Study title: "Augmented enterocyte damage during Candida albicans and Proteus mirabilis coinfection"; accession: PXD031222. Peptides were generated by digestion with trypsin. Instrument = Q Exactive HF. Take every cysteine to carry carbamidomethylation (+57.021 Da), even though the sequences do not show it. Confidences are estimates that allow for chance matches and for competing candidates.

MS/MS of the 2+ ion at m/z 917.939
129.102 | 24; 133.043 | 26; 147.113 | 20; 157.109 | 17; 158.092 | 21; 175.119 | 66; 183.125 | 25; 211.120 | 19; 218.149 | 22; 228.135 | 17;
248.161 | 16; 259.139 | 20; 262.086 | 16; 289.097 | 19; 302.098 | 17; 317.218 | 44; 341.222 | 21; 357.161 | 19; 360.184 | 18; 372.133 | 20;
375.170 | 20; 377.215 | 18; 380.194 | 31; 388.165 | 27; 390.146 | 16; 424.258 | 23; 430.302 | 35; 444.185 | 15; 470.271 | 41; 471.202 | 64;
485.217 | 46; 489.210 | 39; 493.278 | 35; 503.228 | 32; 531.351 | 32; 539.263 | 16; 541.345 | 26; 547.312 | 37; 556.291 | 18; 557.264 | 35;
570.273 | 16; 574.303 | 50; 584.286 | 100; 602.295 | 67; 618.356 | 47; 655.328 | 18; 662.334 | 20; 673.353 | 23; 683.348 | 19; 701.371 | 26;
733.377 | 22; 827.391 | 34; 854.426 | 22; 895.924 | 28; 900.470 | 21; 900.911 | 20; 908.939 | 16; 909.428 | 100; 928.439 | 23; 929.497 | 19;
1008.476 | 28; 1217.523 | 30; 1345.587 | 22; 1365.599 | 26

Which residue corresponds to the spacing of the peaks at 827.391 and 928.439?
A residue mass of 101.048, that of threonine (T), matches the observed gap of 101.048.

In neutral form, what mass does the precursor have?
Computed: 1833.863 Da. Method: (m/z − 1.00728) × 2.

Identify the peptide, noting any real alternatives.
RAIENNETCEQLTTR [0.99]

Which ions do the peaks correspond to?
- p-17^2, 909.428
- y1, 175.119
- y5, 618.356
- b4, 470.271
- b7, 827.391
- b10, 1217.523
- y8, 1008.476
- imm. C(cam), 133.043
- y11, 1365.599
- b8, 928.439
- b11, 1345.587
- y1-17, 158.092
- y2-17, 259.139
- b2-17, 211.120
- y3-17, 360.184
- y3, 377.215
- y1-18, 157.109
- p-18^2, 908.939

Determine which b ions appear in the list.
b4, b7, b8, b10 and b11.

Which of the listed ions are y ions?
y1, y3, y5, y8 and y11.

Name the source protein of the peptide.
Cysteine--tRNA ligase (cysS, B4F1M6, Proteus mirabilis), residues 77 to 91.

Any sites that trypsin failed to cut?
1 altogether: after R1.